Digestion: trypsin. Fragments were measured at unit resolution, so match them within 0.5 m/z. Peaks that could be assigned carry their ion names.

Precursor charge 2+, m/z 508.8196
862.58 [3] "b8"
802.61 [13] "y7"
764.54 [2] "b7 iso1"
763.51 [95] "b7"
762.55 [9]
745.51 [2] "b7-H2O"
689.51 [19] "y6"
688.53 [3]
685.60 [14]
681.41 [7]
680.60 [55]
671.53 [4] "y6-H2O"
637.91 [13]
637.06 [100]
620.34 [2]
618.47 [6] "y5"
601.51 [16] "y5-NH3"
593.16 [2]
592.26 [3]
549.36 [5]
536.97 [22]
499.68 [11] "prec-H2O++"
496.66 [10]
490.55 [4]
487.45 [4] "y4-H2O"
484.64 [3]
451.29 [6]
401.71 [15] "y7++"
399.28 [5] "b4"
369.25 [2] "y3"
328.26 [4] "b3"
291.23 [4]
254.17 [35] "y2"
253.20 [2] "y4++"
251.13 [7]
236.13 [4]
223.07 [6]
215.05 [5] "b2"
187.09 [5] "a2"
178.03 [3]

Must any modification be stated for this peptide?
Yes, report a heavy SILAC label on K6 and a heavy SILAC label on K9.

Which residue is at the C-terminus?
Lysine [K].

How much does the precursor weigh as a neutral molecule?
Mass (neutral) 1015.625 Da, computed as (m/z − 1.00728) × 2.

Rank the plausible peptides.
DVIALK[Label:13C(6)15N(2)]DVK[Label:13C(6)15N(2)]
Conf.: 99%

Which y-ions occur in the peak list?
y2, y3, y4, y5, y6 and y7.

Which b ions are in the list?
b2, b3, b4, b7 and b8.